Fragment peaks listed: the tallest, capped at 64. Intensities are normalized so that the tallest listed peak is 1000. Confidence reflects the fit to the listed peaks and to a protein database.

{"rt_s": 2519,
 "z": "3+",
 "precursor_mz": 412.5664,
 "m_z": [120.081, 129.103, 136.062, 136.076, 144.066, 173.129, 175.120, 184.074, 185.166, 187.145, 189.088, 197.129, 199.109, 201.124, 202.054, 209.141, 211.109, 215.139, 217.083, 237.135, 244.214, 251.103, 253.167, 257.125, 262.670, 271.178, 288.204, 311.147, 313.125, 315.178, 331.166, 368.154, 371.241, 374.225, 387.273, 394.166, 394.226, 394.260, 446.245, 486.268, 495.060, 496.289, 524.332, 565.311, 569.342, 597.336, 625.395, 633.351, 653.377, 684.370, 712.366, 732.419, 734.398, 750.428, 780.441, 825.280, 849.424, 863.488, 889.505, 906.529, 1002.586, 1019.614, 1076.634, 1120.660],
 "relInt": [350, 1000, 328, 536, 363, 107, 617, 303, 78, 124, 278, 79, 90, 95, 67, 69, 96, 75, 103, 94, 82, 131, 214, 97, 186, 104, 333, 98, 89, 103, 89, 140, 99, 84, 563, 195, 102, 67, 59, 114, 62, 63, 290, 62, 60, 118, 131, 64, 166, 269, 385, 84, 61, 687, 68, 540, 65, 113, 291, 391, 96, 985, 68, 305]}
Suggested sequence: DTIRPEHVLR
Confidence: 0.99
Other contenders: n/a
Molecular formula: C53H90N18O16
Monoisotopic mass: 1234.6782 Da
Mass error: -0.7 ppm
Protein's organism: Homo sapiens
Measured neutral mass: 1234.677 Da
Order not shown by the fragments: none
Interpreted peaks: 175.120 y1, 187.145 internal TI-CO, 189.088 a2, 197.129 internal TI-H2O, 209.141 internal HV-CO, 215.139 internal TI, 217.083 b2, 237.135 internal HV, 262.670 y4(2+), 271.178 y2-NH3, 288.204 y2, 371.241 internal TIR, 374.225 y9(3+), 387.273 y3, 486.268 b4, 496.289 internal IRPE, 524.332 y4, 565.311 b5-H2O, 653.377 y5, 684.370 a6, 712.366 b6, 732.419 y6-H2O, 750.428 y6, 849.424 b7, 889.505 y7-NH3, 906.529 y7, 1002.586 y8-NH3, 1019.614 y8, 1120.660 y9

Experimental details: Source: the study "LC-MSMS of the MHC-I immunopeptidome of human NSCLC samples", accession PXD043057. Origin (species): Homo sapiens. Sample details: material: lung tumor tissue; clinical group: non-small cell lung carcinoma; extract: MHC class I immunoprecipitation (W6/32), eluted peptides. The spectra come from peptides that were not subjected to protease digestion. MS instrument: orbitrap.